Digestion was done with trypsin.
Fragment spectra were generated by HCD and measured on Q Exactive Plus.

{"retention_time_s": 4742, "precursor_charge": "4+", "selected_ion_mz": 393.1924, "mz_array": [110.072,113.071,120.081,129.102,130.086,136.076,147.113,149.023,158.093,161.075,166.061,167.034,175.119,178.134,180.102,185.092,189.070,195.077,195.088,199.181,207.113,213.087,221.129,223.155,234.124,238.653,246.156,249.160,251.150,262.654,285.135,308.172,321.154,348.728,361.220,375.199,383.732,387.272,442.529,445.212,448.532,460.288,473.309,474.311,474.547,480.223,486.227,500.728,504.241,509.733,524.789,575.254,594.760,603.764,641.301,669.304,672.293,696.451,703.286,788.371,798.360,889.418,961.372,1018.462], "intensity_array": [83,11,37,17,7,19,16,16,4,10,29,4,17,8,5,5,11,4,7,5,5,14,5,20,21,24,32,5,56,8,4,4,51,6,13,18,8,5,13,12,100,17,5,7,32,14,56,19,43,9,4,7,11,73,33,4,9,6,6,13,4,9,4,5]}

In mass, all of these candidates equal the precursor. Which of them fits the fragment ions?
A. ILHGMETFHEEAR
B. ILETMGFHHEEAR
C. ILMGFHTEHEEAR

The answer is A. Matched b and y ions: 16 for A, 9 for B and 9 for C.

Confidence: very strong, 99%
Peaks accounted for: immonium H 110.072 | immonium F 120.081 | y1-NH3 158.093 | int GM-CO 161.075 | y1 175.119 | int GM 189.070 | int HG 195.088 | a2 199.181 | int LH-CO 223.155 | y2 246.156 | int LH 251.150 | int FH 285.135 | int LHG 308.172 | y5 2+ 321.154 | y3 375.199 | y7 2+ 445.212 | y11 3+ 448.532 | y12 3+ 486.227 | y8-H2O 2+ 500.728 | y4 504.241 | y8 2+ 509.733 | y9 2+ 575.254 | y10-H2O 2+ 594.760 | y10 2+ 603.764 | y5 641.301 | y11 2+ 672.293 | y6 788.371 | y7 889.418 | y8 1018.462